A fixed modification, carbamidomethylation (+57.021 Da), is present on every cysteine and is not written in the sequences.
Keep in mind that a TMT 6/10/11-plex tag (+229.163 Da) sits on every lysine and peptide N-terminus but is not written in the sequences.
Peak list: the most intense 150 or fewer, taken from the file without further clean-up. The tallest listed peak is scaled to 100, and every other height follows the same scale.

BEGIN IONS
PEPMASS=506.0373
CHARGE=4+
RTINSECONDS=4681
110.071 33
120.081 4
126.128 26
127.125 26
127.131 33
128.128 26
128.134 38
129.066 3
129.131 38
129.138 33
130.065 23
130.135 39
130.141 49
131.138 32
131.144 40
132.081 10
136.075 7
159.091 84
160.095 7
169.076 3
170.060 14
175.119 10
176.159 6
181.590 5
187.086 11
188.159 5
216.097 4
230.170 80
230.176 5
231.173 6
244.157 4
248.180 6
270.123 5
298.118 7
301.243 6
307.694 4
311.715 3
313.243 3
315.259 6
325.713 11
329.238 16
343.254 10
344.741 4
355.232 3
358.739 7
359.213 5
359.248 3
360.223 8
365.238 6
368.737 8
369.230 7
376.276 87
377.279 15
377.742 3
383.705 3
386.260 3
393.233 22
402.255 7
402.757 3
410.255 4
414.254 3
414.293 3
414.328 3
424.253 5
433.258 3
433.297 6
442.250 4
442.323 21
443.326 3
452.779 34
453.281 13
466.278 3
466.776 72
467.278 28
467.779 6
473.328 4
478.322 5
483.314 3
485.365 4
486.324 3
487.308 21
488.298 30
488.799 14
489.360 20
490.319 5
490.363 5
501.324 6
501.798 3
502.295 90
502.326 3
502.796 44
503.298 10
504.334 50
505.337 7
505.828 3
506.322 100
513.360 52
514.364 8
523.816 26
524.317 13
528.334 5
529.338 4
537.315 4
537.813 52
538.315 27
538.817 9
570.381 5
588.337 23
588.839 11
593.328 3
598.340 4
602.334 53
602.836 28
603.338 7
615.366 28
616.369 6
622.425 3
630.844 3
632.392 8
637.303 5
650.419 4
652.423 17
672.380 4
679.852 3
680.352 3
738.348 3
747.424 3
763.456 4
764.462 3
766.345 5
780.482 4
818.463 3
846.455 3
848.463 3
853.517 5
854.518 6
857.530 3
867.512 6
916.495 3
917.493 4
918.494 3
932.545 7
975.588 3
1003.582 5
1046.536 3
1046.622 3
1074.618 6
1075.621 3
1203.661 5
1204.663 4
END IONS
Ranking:
- KESEAAEWQQK: 99%
Chemical formula: C81[13C]12H148N19[15N]3O27 | Monoisotopic mass: 2020.1198 Da | Precursor error: +0.2 ppm | Matched intensity: 60% | Cleavages seen: 9 of 10 | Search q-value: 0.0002 | Protein: Moesin (MSN, P26042) | Residues: 438-448 | Taxon: Sus scrofa | Neutral mass: 2020.120 Da | Residues whose order the peaks leave open: K1-E2
Peak labels: 126.128 = reporter, 127.125 = reporter, 127.131 = reporter, 128.128 = reporter, 128.134 = reporter, 129.131 = reporter, 129.138 = reporter, 130.135 = reporter, 130.141 = reporter, 131.138 = reporter, 131.144 = reporter, 159.091 = imm W, 160.095 = imm W isotope, 230.170 = intact tag, 231.173 = intact tag isotope, 244.157 = y2-17^2, 358.739 = b2^2, 359.248 = y1-17, 376.276 = y1, 377.279 = y1 isotope, 402.255 = b3^2, 402.757 = b3^2 isotope, 466.776 = b4^2, 467.278 = b4^2 isotope, 467.779 = b4^2 2nd isotope, 486.324 = y2-18, 487.308 = y2-17, 502.295 = b5^2, 502.796 = b5^2 isotope, 503.298 = b5^2 2nd isotope, 504.334 = y2, 505.337 = y2 isotope, 537.813 = b6^2, 538.315 = b6^2 isotope, 538.817 = b6^2 2nd isotope, 593.328 = b7-18^2, 602.334 = b7^2, 602.836 = b7^2 isotope, 603.338 = b7^2 2nd isotope, 615.366 = y3-17, 616.369 = y3-17 isotope, 632.392 = y3, 932.545 = b4, 975.588 = a5, 1003.582 = b5, 1046.622 = a6, 1074.618 = b6, 1075.621 = b6 isotope, 1203.661 = b7, 1204.663 = b7 isotope
Probably mixed in: VIAHSQYLK, 3+, precursor 506.31. Ions: 442.323 = b2, 489.360 = y2, 513.360 = b3, 650.419 = b4, 652.423 = y3, 780.482 = y4, 867.512 = y5

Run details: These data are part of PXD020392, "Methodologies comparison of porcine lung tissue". Sample: Sus scrofa domesticus. The study compares lung proteomes of control pigs and pigs that breathed hydrogen sulfide, using this as a test case for MS2, SPS-MS3 and real-time-search MS3 acquisition of TMT-labelled peptides. All conditions are pooled in one TMT 11-plex, so each run holds a mix of control and H2S samples and differs only in acquisition method. Enzyme used for proteolysis: trypsin. How were the spectra acquired? On Orbitrap Fusion Lumos, using HCD.